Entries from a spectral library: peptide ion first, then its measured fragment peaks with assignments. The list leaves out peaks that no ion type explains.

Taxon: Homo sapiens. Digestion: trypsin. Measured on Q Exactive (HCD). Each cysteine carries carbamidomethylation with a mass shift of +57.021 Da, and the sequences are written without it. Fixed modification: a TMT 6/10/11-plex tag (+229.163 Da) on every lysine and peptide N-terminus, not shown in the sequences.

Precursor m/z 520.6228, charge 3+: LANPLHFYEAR
110.071 (29) = immonium H; 120.081 (8) = immonium F; 136.076 (13) = immonium Y; 158.093 (4) = y1-NH3; 175.119 (23) = y1;
229.130 (4) = y2-NH3; 230.170 (6) = tag ion; 246.156 (18) = y2; 257.140 (8) = int HF-CO; 283.144 (5) = int FY-CO;
285.135 (10) = int HF; 311.139 (3) = int FY; 315.260 (4) = a1; 343.255 (9) = b1; 375.199 (3) = y3;
411.699 (7) = y6(2+); 414.292 (18) = b2; 438.270 (3) = b6(2+); 500.340 (8) = a3; 528.335 (100) = b3;
538.263 (14) = y4; 625.388 (9) = b4; 685.331 (32) = y5; 710.477 (9) = a5; 738.473 (16) = b5;
822.390 (32) = y6
Reliability: 0.99

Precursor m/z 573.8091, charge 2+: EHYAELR
110.071 (13) = immonium H; 136.076 (22) = immonium Y; 158.093 (22) = y1-NH3; 175.119 (100) = y1; 230.171 (46) = tag ion;
271.177 (12) = y2-NH3; 288.203 (82) = y2; 331.219 (19) = a1; 359.214 (34) = b1; 365.691 (20) = b4(2+);
430.212 (20) = b5(2+); 496.273 (54) = b2; 631.342 (12) = a3; 651.347 (11) = y5; 659.336 (28) = b3;
730.375 (24) = b4; 788.407 (37) = y6; 831.420 (11) = a5; 859.416 (46) = b5
Reliability: 0.99

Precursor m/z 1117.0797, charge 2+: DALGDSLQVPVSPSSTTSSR
175.119 (16) = y1; 230.170 (22) = tag ion; 284.161 (9) = int PVS; 345.198 (56) = b1; 388.240 (22) = a2;
416.235 (57) = b2; 450.233 (8) = y4; 501.325 (18) = a3; 529.320 (34) = b3; 551.278 (6) = y5;
586.342 (15) = b4; 638.314 (6) = y6; 701.369 (95) = b5; 770.392 (11) = b6-H2O; 788.401 (41) = b6;
805.369 (7) = y8-NH3; 822.397 (19) = y8; 873.491 (9) = a7; 883.474 (13) = b7-H2O; 892.404 (6) = y9-NH3;
901.485 (29) = b7; 909.428 (23) = y9; 1001.550 (17) = a8; 1029.543 (79) = b8; 1087.539 (11) = y11-H2O;
1088.525 (11) = y11-NH3; 1105.550 (100) = y11; 1128.613 (25) = b9; 1204.619 (19) = y12; 1332.679 (10) = y13;
1532.791 (26) = y15; 1704.841 (15) = y17
Reliability: 0.99